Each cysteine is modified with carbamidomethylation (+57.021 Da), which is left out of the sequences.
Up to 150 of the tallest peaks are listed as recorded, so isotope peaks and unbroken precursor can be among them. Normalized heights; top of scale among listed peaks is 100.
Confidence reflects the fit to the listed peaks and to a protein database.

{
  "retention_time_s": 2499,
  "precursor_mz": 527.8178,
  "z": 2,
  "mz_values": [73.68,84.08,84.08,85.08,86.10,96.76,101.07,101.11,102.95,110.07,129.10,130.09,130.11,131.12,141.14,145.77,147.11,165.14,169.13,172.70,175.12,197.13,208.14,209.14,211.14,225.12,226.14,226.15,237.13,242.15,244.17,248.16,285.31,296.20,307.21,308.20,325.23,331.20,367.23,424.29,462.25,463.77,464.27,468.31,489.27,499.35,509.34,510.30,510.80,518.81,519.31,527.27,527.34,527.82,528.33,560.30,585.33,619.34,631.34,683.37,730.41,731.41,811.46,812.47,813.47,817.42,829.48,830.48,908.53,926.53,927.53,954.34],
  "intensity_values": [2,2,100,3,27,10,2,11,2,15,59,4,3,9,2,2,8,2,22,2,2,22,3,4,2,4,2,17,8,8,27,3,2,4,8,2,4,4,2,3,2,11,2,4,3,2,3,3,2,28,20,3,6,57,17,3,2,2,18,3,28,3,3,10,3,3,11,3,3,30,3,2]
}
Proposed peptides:
1. KPVVAASASPK: confident
Calculated monoisotopic mass: 1053.6182 Da; Mass error: +2.7 ppm; Matched intensity: 76%; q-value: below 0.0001; Protein: DUF1279 domain-containing protein (TRIADDRAFT_30605, B3S7G3); Location: 135-145
Assigned peaks:
imm K-NH3	84.08
imm K-NH3 iso1	85.08
a1	101.11
y1-H2O	129.10
y1-NH3	130.09
y1-H2O iso1	130.11
y1	147.11
int. PV-CO	169.13
int. PV	197.13
b2-H2O	208.14
b2	226.15
int. VAA	242.15
y2	244.17
int. PVV	296.20
b3-H2O	307.21
b3-NH3	308.20
b3	325.23
y3	331.20
int. PVVA	367.23
b4	424.29
y10(2+)	463.77
y10(2+) iso1	464.27
y5	489.27
parent-H2O(2+)	518.81
parent-NH3(2+)	519.31
parent(2+)	527.82
y6	560.30
y7	631.34
y8	730.41
y8 iso1	731.41
b9	811.46
y9	829.48
y9 iso1	830.48
b10	908.53
y10	926.53
y10 iso1	927.53

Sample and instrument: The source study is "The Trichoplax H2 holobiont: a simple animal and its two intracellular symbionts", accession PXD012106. Species sampled: Trichoplax sp. H2. Conditions of this sample: material: whole animals. Proteins were digested with trypsin. Note that the data were acquired on Q Exactive with HCD fragmentation.